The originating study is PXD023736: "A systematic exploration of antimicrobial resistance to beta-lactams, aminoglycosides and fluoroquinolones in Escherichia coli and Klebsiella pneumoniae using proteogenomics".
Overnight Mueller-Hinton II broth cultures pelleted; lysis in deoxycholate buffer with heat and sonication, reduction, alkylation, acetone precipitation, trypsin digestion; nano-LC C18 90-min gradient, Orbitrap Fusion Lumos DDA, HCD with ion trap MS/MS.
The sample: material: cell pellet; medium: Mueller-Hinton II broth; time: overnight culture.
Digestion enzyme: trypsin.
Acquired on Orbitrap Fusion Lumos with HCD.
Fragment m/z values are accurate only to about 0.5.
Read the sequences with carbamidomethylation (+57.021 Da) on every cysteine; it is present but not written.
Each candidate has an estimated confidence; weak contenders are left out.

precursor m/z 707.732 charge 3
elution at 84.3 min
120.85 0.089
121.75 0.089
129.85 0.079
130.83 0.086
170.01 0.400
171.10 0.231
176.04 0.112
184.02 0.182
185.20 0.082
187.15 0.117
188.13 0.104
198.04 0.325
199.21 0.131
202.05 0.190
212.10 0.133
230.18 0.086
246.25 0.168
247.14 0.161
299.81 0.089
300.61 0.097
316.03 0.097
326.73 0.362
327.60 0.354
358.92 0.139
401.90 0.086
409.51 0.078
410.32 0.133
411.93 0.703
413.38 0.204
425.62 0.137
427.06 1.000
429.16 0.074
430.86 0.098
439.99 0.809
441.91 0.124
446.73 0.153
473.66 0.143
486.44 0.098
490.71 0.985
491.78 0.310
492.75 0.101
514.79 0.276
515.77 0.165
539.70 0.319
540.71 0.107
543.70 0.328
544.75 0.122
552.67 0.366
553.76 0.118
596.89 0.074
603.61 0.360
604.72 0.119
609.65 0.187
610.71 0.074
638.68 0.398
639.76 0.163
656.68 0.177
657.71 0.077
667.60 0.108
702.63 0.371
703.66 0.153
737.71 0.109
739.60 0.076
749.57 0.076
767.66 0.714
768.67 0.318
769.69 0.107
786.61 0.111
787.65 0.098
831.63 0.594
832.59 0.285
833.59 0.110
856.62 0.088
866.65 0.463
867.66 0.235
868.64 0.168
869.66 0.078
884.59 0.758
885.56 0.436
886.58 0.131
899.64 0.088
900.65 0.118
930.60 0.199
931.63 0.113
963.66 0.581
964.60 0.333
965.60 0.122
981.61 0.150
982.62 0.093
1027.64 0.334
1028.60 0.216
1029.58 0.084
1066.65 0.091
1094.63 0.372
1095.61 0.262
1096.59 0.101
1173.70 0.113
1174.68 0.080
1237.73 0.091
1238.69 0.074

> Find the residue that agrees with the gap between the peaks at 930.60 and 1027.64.
Observed difference: 97.04. Matching residue: proline (P). Residue mass: 97.05.

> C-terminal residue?
Arginine, i.e. R.

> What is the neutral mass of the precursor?
The expression (m/z − 1.00728) × 3 evaluates to 2120.174 Da.

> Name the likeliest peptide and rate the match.
[Gln->pyro-Glu]-QVDILGKFPLPVEVIPM[Oxidation]AR (99%)

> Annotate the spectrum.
{"y2+": 246.25, "b5+": 552.67, "b5+ isotope": 553.76, "y5+": 603.61, "y5+ isotope": 604.72, "b6+": 609.65, "b6+ isotope": 610.71, "y6+": 702.63, "y6+ isotope": 703.66, "b7+": 737.71, "y7+": 831.63, "y7+ isotope": 832.59, "b8-H2O+": 866.65, "b8-H2O+ isotope": 867.66, "b8+": 884.59, "b8+ isotope": 885.56, "y8+": 930.60, "y8+ isotope": 931.63, "b9+": 981.61, "b9+ isotope": 982.62, "y9+": 1027.64, "y9+ isotope": 1028.60, "b10+": 1094.63, "b10+ isotope": 1095.61, "y11+": 1237.73, "y11+ isotope": 1238.69}

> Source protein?
Ribose-5-phosphate isomerase A (rpiA, P0A7Z2), residues 122 to 140.

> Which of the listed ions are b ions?
b5, b6, b7, b8, b9 and b10.

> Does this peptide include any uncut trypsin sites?
1 missed, following K7.